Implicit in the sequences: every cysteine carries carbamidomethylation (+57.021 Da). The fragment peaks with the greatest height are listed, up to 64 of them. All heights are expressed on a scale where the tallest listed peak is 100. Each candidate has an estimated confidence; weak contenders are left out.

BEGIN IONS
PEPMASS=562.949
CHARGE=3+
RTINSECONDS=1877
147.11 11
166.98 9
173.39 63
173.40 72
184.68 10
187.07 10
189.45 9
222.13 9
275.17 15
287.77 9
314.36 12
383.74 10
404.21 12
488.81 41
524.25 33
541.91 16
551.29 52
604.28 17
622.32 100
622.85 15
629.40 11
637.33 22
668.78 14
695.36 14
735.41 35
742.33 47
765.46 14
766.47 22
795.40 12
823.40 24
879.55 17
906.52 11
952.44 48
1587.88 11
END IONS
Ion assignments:
147.11  y1+ +K
275.17  y3+ +GA
404.21  y4+ +Q[Deamidated]
551.29  y5+ +F
622.32  y6+ +A
735.41  y7+ +I
524.25  b5+
637.33  b6+ +L
823.40  b8+ +GE
952.44  b9+ +E
795.40  a8+
187.07  internal GE
What it could be:
  TDHAVLGEEIAFQ[Deamidated]GAK, 0.99
Chemical formula: C74H115N19O26; Calculated monoisotopic mass: 1685.8261 Da; Share of listed intensity explained: 45%; Backbone bonds with an ion: 9 of 15; Protein match: Carboxymethylenebutenolidase (clcD2, A0A0D8FRK6); Position in protein: 2-17; Species: Ferrimicrobium acidiphilum; Measured neutral mass: 1685.825 Da

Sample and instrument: Organism of origin: Ferrimicrobium acidiphilum DSM 19497. The sample: run type: fraction series; strain: DSM 19497; material: cells; fraction: basic reverse phase fraction 05. The protease used was trypsin. Fragment spectra were generated by HCD and measured on Orbitrap Fusion.